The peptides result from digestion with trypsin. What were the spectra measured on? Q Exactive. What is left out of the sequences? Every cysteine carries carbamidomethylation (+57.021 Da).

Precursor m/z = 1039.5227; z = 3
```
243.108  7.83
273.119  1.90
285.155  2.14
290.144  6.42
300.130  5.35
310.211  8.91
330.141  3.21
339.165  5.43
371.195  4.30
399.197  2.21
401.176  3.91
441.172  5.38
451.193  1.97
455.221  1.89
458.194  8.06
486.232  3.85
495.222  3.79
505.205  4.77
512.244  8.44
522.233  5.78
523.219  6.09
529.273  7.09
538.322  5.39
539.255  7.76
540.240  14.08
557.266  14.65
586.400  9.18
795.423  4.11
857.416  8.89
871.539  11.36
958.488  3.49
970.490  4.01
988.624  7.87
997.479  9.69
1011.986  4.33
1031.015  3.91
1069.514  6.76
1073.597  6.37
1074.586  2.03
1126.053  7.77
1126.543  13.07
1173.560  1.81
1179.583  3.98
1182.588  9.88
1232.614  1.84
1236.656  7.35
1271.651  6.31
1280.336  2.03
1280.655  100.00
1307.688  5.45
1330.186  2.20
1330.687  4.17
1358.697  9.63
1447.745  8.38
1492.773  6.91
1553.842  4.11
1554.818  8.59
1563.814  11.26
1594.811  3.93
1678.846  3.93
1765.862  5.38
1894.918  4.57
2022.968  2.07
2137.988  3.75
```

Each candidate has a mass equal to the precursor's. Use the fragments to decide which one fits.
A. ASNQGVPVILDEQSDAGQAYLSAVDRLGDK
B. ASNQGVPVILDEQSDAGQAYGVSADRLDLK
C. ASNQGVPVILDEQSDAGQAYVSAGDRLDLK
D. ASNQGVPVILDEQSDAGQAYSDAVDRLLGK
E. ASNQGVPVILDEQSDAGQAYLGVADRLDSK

Final answer: D, ASNQGVPVILDEQSDAGQAYSDAVDRLLGK. Matches (b and y ions) = 20 for A, 20 for B, 20 for C, 22 for D and 20 for E.

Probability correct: 99%
Peaks accounted for:
int(NQ)	243.11
b3	273.12
int(QGV)	285.16
int(NQG)	300.13
int(PVI)	310.21
int(SNQ)	330.14
int(NQGV)	399.20
b4	401.18
b5-NH3	441.17
b5	458.19
a6	529.27
int(PVILD)	538.32
b6-H2O	539.26
b6-NH3	540.24
b6	557.27
y5	586.40
y8	871.54
y19^2	1011.99
y20^2	1069.51
y10	1073.60
y21^2	1126.05
y22-H2O^2	1173.56
y22^2	1182.59
y11	1236.66
y24-H2O^2	1271.65
y24^2	1280.66
y12	1307.69
y25^2	1330.19
y25^2+i	1330.69
y26^2	1358.70
y14	1492.77
y15	1563.81
y16	1678.85
y17	1765.86
y19	2022.97
y20	2137.99